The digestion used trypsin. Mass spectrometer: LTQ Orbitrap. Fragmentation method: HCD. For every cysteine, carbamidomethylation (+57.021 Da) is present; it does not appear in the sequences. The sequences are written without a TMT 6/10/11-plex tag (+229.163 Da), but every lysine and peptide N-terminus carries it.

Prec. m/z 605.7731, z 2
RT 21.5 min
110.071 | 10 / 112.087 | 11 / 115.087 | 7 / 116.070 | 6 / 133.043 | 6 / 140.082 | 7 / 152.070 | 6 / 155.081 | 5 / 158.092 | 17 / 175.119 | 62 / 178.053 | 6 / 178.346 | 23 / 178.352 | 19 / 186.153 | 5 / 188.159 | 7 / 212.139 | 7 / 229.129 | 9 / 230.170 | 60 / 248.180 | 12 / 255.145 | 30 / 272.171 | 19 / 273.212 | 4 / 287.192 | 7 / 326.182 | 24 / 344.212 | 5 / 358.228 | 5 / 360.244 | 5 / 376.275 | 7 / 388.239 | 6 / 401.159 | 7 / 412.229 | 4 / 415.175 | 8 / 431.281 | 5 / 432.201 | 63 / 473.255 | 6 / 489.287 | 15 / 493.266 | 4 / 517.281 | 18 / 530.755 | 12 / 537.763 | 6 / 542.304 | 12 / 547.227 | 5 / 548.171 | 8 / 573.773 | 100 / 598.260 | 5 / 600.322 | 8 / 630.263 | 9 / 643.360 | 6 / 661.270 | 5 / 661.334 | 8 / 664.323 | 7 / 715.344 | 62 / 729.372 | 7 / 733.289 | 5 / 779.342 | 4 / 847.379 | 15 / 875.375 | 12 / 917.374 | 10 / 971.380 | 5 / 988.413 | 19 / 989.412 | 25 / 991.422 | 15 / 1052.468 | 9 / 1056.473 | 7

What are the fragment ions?
y1 +R 175.119 | y2 +P 272.171 | y3 +C 432.201 | y4 +D 547.227 | b1 +G 287.192 | b2 +T 388.239 | b3 +E 517.281 | b5 +M[+15.9949]D 779.342 | y1-NH3 158.092 | y2-NH3 255.145 | y3-NH3 415.175 | y5-CH4SO 630.263 | b4-CH4SO 600.322 | b5-CH4SO 715.344 | b6-CH4SO 875.375 | a2 360.244 | a3 489.287 | precursor-CH4SO++ 573.773 | R-NH3 immonium 112.087 | C(cam) immonium 133.043 | whole tag 230.170

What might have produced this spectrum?
GTEM[+15.9949]DCPR, high

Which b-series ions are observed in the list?
b1, b2, b3 and b5.

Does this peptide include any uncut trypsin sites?
The peptide contains none.

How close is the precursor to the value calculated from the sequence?
The error is -0.4 ppm, given a calculated m/z of 605.7733.